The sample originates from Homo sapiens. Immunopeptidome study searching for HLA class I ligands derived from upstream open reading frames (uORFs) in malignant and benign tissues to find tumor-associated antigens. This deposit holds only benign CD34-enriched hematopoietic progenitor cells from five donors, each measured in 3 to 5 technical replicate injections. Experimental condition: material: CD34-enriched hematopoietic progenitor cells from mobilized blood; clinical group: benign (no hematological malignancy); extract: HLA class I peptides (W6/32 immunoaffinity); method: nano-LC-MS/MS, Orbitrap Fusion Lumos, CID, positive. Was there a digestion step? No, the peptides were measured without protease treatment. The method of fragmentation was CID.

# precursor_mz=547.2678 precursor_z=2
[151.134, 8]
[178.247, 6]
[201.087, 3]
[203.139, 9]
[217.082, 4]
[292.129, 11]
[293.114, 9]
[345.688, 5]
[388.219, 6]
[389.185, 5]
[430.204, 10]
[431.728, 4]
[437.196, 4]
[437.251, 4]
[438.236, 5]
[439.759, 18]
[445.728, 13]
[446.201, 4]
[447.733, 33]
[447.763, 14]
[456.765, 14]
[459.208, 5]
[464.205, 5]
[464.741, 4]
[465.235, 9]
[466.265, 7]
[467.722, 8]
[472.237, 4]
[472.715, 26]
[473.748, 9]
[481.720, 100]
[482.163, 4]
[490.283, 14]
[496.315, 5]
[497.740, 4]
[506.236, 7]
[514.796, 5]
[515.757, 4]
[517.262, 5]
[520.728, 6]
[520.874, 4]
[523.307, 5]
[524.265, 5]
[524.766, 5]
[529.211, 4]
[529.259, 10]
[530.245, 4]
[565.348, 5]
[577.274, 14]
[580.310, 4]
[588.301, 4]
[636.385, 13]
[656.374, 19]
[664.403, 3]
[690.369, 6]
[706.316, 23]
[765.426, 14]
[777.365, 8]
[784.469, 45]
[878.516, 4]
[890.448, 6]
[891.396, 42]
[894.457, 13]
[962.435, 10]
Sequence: GRYEAEGQAL 99%
Chemical formula: C46H72N14O17 | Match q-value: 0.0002 | Organism: Homo sapiens | Measured neutral mass: 1092.521 Da | Order taken from the database: G1-E4, G7-Q8
Ions assigned: 481.72 = b9++, 891.40 = b8, 472.72 = b9-H2O++, 706.32 = b6, 577.27 = b5, 962.44 = b9, 203.14 = y2, 506.24 = b4, 388.22 = y4, 517.26 = y5, 588.30 = y6, 446.20 = b8++, 437.20 = b8-H2O++
Probably co-isolated: SEIEAKVRY, charge 2, m/z 547.80; its peaks: 217.08 = b2, 437.25 = y3, 459.21 = b4, 530.25 = b5, 565.35 = y4, 636.39 = y5, 765.43 = y6, 878.52 = y7